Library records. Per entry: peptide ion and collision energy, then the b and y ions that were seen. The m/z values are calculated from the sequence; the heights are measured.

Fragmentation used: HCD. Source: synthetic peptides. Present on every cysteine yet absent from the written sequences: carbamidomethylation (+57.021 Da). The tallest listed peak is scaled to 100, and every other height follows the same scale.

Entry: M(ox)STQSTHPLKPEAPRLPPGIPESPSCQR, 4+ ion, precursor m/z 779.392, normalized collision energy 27
175.119 2 y(1)+
235.075 17 b(2)+
324.150 10 y(5)++
336.122 2 b(3)+
367.666 5 y(6)++
464.181 2 b(4)+
480.714 100 y(8)++
537.256 2 y(9)++
550.240 3 y(4)+
564.279 4 b(10)++
647.293 23 y(5)+
662.819 1 y(12)++
663.339 2 y(18)+++
681.354 2 b(19)+++
706.037 2 y(19)+++
719.049 9 b(20)+++
734.325 26 y(6)+
776.083 8 y(21)+++
789.320 5 b(7)+
794.414 2 b(22)+++
821.769 1 y(22)+++
823.425 2 b(23)+++
845.938 2 y(15)++
855.452 3 y(23)+++
855.776 4 b(24)+++
863.368 11 y(7)+
881.457 5 y(16)++
884.462 9 y(24)+++
884.786 16 b(25)+++
927.148 7 y(25)+++
960.420 29 y(8)+
960.831 11 y(26)+++
989.842 5 y(27)+++
994.505 22 y(18)++
999.456 3 b(9)+
1021.528 10 b(19)++
1058.552 2 y(19)++
1078.070 26 b(20)++
1127.551 2 b(10)+
1163.620 4 y(21)++

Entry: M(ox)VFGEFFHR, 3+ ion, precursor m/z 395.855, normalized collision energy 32
156.593 15 y(2)++
175.119 70 y(1)+
230.127 12 y(3)++
247.111 8 b(2)+
303.661 21 y(4)++
312.178 100 y(2)+
368.182 4 y(5)++
394.180 5 b(3)+
396.693 25 y(6)++
451.201 1 b(4)+
459.246 93 y(3)+
470.227 9 y(7)++
606.315 64 y(4)+
735.357 16 y(5)+
792.379 59 y(6)+
939.447 6 y(7)+

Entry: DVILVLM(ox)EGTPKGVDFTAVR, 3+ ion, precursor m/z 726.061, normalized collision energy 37
175.119 24 y(1)+
215.103 99 b(2)+
274.187 4 y(2)+
328.187 88 b(3)+
345.224 6 y(3)+
441.271 22 b(4)+
446.272 3 y(4)+
496.780 11 y(9)++
540.339 5 b(5)+
545.306 28 y(10)++
593.341 46 y(5)+
595.830 6 y(11)++
624.341 5 y(12)++
688.862 8 y(13)++
708.367 25 y(6)+
762.380 16 y(14)++
807.436 9 y(7)+
818.922 20 y(15)++
864.457 56 y(8)+
868.456 13 y(16)++
916.479 6 b(17)++
924.998 11 y(17)++
992.552 15 y(9)+
1089.605 100 y(10)+
1190.653 8 y(11)+
1247.674 21 y(12)+
1376.717 14 y(13)+

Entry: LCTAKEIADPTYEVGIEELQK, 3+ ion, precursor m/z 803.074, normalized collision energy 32
147.113 25 y(1)+
274.122 22 b(2)+
275.171 14 y(2)+
375.170 5 b(3)+
388.255 15 y(3)+
446.207 7 b(4)+
501.750 8 b(9)++
517.298 17 y(4)+
550.276 6 b(10)++
574.302 5 b(5)+
600.800 11 b(11)++
646.341 31 y(5)+
682.332 5 b(12)++
703.344 23 b(6)+
759.425 16 y(6)+
796.387 7 b(14)++
796.396 7 y(14)++
816.446 100 y(7)+
887.466 17 b(8)+
915.515 48 y(8)+
1002.492 46 b(9)+
1044.557 24 y(9)+
1099.545 17 b(10)+
1200.593 14 b(11)+
1207.620 15 y(10)+

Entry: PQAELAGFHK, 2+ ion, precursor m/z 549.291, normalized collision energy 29
147.113 16 y(1)+
226.119 83 b(2)+
284.172 20 y(2)+
297.156 22 b(3)+
426.198 13 b(4)+
431.240 2 y(3)+
476.238 8 b(9)++
488.262 16 y(4)+
500.764 7 y(9)++
539.282 5 b(5)+
559.299 19 y(5)+
610.320 4 b(6)+
667.341 4 b(7)+
672.383 17 y(6)+
801.425 20 y(7)+
814.409 7 b(8)+
872.462 100 y(8)+
951.468 4 b(9)+
1000.521 21 y(9)+

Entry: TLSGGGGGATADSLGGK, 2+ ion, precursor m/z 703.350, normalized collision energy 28
147.113 4 y(1)+
204.134 6 y(2)+
215.139 65 b(2)+
261.156 21 y(3)+
302.171 19 b(3)+
359.193 3 b(4)+
374.240 7 y(4)+
416.214 4 b(5)+
461.272 16 y(5)+
495.746 4 y(12)++
524.257 8 y(13)++
552.768 7 y(14)++
576.299 15 y(6)+
587.278 24 b(8)+
596.284 76 y(15)++
647.336 20 y(7)+
652.826 12 y(16)++
658.315 5 b(9)+
748.384 34 y(8)+
819.421 14 y(9)+
876.442 25 y(10)+
933.464 30 y(11)+
990.485 25 y(12)+
1047.506 28 y(13)+
1104.528 45 y(14)+
1191.560 100 y(15)+

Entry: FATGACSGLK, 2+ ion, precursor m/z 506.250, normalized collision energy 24
147.113 6 y(1)+
219.113 65 b(2)+
260.197 1 y(2)+
317.218 2 y(3)+
320.160 12 b(3)+
346.673 2 y(7)++
377.182 1 b(4)+
397.197 53 y(8)++
404.250 2 y(4)+
432.716 4 y(9)++
448.219 2 b(5)+
564.281 11 y(5)+
635.318 12 y(6)+
692.340 40 y(7)+
793.387 100 y(8)+
864.424 18 y(9)+

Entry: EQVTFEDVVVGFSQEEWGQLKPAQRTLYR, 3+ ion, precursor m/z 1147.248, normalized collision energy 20
175.119 1 y(1)+
258.108 1 b(2)+
357.177 1 b(3)+
458.225 1 b(4)+
502.785 1 y(8)++
948.431 1 b(8)+
1045.542 1 y(17)++
1047.499 1 b(9)+
1119.077 1 y(18)++
1147.587 100 y(19)++
1197.122 1 y(20)++
1246.656 1 y(21)++
1296.190 1 y(22)++
1353.703 1 y(23)++
1418.225 1 y(24)++
1491.759 1 y(25)++
1542.283 1 y(26)++
1591.817 1 y(27)++

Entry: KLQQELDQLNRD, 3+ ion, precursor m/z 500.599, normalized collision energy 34
134.045 5 y(1)+
242.186 16 b(2)+
249.655 2 b(4)++
259.140 4 y(4)++
290.146 11 y(2)+
323.169 5 y(5)++
370.245 26 b(3)+
370.719 1 b(6)++
380.683 1 y(6)++
404.189 100 y(3)+
428.232 2 b(7)++
498.303 19 b(4)+
517.273 85 y(4)+
548.803 1 b(9)++
627.346 58 b(5)+
645.331 47 y(5)+
686.347 5 y(11)++
740.430 11 b(6)+
760.358 47 y(6)+
855.457 13 b(7)+
873.442 5 y(7)+
983.516 6 b(8)+
1002.485 1 y(8)+

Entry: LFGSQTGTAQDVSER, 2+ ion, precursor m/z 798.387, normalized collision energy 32
175.119 75 y(1)+
261.160 40 b(2)+
304.162 11 y(2)+
318.181 14 b(3)+
391.194 38 y(3)+
490.262 26 y(4)+
605.289 24 y(5)+
733.348 24 y(6)+
804.385 40 y(7)+
905.432 34 y(8)+
962.454 100 y(9)+
1063.501 81 y(10)+
1191.560 17 y(11)+
1278.592 20 y(12)+
1335.614 53 y(13)+

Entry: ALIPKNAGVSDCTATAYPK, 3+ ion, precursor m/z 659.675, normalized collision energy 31
147.113 14 y(1)+
185.128 92 b(2)+
244.166 100 y(2)+
298.213 23 b(3)+
407.229 30 y(3)+
456.218 12 y(8)++
478.266 15 y(4)+
557.248 2 y(10)++
579.314 27 y(5)+
650.351 48 y(6)+
751.398 53 y(7)+
765.462 23 b(8)+
785.898 8 b(16)++
791.880 8 y(15)++
840.406 73 y(16)++
864.530 9 b(9)+
896.949 14 y(17)++
911.429 29 y(8)+
951.562 3 b(10)+
1026.456 19 y(9)+
1066.589 3 b(11)+
1113.488 35 y(10)+
1269.578 8 y(12)+
1340.615 5 y(13)+
1454.658 8 y(14)+

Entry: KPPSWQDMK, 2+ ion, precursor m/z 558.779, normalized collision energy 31
147.113 21 y(1)+
226.155 18 b(2)+
278.153 57 y(2)+
393.180 4 y(3)+
410.240 1 b(4)+
420.206 1 b(7)++
446.205 14 y(7)++
485.726 4 b(8)++
494.731 97 y(8)++
521.239 5 y(4)+
707.318 5 y(5)+
724.378 1 b(6)+
794.350 11 y(6)+
839.405 35 b(7)+
891.403 100 y(7)+
970.445 8 b(8)+
988.456 52 y(8)+